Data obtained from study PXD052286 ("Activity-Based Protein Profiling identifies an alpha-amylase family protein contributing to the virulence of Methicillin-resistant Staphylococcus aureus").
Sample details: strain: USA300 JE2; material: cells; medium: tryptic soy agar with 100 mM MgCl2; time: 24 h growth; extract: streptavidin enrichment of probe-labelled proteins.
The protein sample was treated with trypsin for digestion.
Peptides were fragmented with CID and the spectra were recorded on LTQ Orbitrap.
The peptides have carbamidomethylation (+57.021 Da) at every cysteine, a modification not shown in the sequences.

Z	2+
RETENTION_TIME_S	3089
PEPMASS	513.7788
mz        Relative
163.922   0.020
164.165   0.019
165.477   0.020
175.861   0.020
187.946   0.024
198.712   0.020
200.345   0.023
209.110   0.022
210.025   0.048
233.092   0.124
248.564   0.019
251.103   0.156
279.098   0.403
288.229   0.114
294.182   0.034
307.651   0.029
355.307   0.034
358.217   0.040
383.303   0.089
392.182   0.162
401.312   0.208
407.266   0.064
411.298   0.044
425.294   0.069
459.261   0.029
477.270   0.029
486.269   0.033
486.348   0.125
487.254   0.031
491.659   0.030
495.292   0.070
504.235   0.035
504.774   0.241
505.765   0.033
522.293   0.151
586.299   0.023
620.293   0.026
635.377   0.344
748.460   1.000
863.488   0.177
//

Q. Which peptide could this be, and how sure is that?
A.
#1 YDLLDIFK [99%]

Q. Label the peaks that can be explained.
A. 294.18 -> y2 +FK, 407.27 -> y3 +I, 522.29 -> y4 +D, 635.38 -> y5 +L, 748.46 -> y6 +L, 863.49 -> y7 +D, 279.10 -> b2 +YD, 392.18 -> b3 +L, 620.29 -> b5 +LD, 487.25 -> b4-H2O, 251.10 -> a2, 504.77 -> prec-H2O²⁺